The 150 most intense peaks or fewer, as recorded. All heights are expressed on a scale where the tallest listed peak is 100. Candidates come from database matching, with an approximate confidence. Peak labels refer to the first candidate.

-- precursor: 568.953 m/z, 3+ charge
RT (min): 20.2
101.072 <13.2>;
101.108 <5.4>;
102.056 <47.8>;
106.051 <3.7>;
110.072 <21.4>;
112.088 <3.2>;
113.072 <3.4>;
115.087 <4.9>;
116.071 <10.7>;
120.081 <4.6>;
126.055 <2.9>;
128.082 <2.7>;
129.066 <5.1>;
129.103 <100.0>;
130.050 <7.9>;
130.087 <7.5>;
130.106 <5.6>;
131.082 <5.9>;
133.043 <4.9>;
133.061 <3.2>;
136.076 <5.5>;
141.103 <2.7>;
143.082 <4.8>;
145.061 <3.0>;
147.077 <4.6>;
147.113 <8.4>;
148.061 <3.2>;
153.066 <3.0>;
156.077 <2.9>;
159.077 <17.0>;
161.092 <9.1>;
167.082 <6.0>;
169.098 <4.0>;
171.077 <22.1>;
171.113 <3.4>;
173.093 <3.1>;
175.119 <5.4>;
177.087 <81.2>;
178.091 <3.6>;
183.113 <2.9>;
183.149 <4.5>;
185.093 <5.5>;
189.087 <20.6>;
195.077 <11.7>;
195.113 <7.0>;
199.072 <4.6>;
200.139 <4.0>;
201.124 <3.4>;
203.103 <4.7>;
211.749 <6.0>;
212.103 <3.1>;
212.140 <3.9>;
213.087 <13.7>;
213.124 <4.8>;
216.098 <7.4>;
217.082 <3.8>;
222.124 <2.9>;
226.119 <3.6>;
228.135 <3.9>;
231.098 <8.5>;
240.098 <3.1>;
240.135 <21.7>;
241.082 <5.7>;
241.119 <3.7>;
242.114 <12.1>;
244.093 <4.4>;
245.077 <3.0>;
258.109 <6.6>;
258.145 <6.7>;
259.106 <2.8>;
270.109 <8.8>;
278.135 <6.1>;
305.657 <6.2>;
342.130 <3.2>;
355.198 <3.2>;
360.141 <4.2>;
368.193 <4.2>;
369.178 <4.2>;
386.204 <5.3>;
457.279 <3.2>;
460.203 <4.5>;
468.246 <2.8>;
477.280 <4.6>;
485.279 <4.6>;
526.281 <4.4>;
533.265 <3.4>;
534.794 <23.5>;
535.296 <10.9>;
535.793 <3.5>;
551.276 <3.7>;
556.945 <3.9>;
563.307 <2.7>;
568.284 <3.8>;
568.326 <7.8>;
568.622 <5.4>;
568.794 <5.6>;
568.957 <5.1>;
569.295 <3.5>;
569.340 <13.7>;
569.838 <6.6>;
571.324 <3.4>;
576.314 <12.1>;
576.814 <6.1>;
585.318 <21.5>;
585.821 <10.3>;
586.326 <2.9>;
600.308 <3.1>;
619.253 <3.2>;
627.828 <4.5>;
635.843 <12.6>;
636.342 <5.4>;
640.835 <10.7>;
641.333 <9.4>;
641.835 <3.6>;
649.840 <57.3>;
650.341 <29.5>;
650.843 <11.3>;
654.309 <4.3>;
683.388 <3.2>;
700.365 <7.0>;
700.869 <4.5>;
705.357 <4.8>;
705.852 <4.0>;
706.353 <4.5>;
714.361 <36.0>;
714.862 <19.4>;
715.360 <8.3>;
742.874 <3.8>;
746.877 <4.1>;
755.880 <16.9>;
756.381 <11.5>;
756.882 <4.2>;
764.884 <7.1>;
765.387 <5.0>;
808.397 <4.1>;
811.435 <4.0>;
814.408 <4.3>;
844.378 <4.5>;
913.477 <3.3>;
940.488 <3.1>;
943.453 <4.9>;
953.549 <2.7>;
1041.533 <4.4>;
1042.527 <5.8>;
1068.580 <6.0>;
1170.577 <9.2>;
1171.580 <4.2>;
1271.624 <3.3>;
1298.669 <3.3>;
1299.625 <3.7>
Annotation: 101.072 [imm. Q], 101.108 [a1], 102.056 [imm. E], 112.088 [imm. R-NH3], 159.077 [y2-H2O], 177.087 [y2], 178.091 [y2 iso1], 185.093 [b3-NH3²⁺], 240.135 [b2-H2O], 241.119 [b2-NH3], 258.109 [internal AAD], 258.145 [b2], 278.135 [y3], 342.130 [internal TEE-H2O], 360.141 [internal TEE], 368.193 [b3-H2O], 369.178 [b3-NH3], 386.204 [b3], 468.246 [b4-NH3], 477.280 [b9²⁺], 526.281 [b10-NH3²⁺], 534.794 [b10²⁺], 535.296 [b10²⁺ iso1], 535.793 [b10²⁺ iso2], 568.957 [precursor³⁺], 569.295 [precursor³⁺ iso1], 576.314 [b11-H2O²⁺], 576.814 [b11-H2O²⁺ iso1], 585.318 [b11²⁺], 585.821 [b11²⁺ iso1], 586.326 [b11²⁺ iso2], 619.253 [y6-H2O], 640.835 [b12-H2O²⁺], 641.333 [b12-H2O²⁺ iso1], 641.835 [b12-H2O²⁺ iso2], 649.840 [b12²⁺], 650.341 [b12²⁺ iso1], 650.843 [b12²⁺ iso2], 705.357 [b13-H2O²⁺], 714.361 [b13²⁺], 714.862 [b13²⁺ iso1], 715.360 [b13²⁺ iso2], 755.880 [b14-H2O²⁺], 756.381 [b14-H2O²⁺ iso1], 756.882 [b14-H2O²⁺ iso2], 764.884 [b14²⁺], 765.387 [b14²⁺ iso1], 808.397 [b15²⁺], 953.549 [b9], 1068.580 [b10], 1298.669 [b12]
Match: KEQVVARAADTEETSA
Conf.: very strong
Mods: none
Formula: C69H117N21O29
Theoretical neutral mass: 1703.8326 Da
Intensity explained: 48%
Protein match: Large ribosomal subunit protein uL22 (BOX15_Mlig017908g1, A0A267DDW6)
Residues the ladder does not order: K1-E2, V4-A9

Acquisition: Species: Macrostomum lignano. Digestion: Lys-N. Tandem mass spectra were obtained on Q Exactive by means of HCD fragmentation.